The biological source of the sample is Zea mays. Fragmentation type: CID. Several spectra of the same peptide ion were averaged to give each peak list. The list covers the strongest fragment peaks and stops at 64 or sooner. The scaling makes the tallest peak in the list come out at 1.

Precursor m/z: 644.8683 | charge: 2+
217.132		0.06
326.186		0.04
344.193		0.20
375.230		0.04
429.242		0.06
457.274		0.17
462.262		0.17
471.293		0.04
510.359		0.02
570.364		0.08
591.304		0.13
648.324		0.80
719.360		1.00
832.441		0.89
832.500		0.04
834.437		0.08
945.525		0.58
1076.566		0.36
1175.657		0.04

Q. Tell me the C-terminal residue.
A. Arginine, written R.

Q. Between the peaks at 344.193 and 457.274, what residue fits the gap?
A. The peaks are 113.081 apart, matching leucine or isoleucine (L/I) with residue mass 113.084.

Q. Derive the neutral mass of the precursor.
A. Computed: 1287.722 Da. Method: (m/z − 1.00728) × 2.

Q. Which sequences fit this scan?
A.
1. LVMLLAGESSIR (99%)

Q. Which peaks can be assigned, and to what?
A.
ion	m/z
y3	375.23
y4	462.26
y5	591.30
y6	648.32
y7	719.36
y8	832.44
y9	945.53
y10	1076.57
b3	344.19
b4	457.27
b5	570.36
b3-H2O	326.19
int(MLLA)	429.24

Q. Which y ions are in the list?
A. y3, y4, y5, y6, y7, y8, y9 and y10.